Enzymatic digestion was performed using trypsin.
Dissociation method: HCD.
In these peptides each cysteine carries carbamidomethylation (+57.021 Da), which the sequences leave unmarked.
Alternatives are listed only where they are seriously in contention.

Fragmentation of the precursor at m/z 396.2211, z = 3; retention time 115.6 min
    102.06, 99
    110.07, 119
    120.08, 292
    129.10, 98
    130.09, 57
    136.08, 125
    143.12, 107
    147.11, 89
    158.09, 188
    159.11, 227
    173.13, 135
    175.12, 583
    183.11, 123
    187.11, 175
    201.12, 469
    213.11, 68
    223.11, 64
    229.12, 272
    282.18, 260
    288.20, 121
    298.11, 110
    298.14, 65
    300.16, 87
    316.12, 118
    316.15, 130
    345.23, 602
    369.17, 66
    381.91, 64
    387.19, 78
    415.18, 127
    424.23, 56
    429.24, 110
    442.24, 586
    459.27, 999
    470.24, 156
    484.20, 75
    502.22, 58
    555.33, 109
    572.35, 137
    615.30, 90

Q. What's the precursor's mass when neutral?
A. Result 1185.641 Da; calc: (m/z − 1.00728) × 3.

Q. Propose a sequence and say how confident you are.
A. LSVEADINGLR [high, 99%]

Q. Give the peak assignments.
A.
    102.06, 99 imm. E
    110.07, 119 unknown
    120.08, 292 unknown
    129.10, 98 unknown
    130.09, 57 unknown
    136.08, 125 unknown
    143.12, 107 unknown
    147.11, 89 unknown
    158.09, 188 y1-NH3
    159.11, 227 internal SV-CO
    173.13, 135 a2
    175.12, 583 y1
    183.11, 123 b2-H2O
    187.11, 175 internal SV
    201.12, 469 b2
    213.11, 68 unknown
    223.11, 64 unknown
    229.12, 272 internal VE
    282.18, 260 b3-H2O
    288.20, 121 y2
    298.11, 110 internal EAD-H2O
    298.14, 65 internal SVE-H2O
    300.16, 87 internal VEA
    316.12, 118 internal EAD
    316.15, 130 internal SVE
    345.23, 602 y3
    369.17, 66 unknown
    381.91, 64 unknown
    387.19, 78 internal SVEA
    415.18, 127 internal VEAD
    424.23, 56 unknown
    429.24, 110 b4
    442.24, 586 y4-NH3
    459.27, 999 y4
    470.24, 156 unknown
    484.20, 75 unknown
    502.22, 58 unknown
    555.33, 109 y5-NH3
    572.35, 137 y5
    615.30, 90 b6

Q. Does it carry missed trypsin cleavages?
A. None.

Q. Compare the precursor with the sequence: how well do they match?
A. The expected m/z is 396.2191, making the error +5.1 ppm.

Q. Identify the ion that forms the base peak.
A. Ion y4 is the peak at m/z 459.27: the last 4 residues (NGLR), charge 1+.

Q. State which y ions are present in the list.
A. y1, y2, y3, y4 and y5.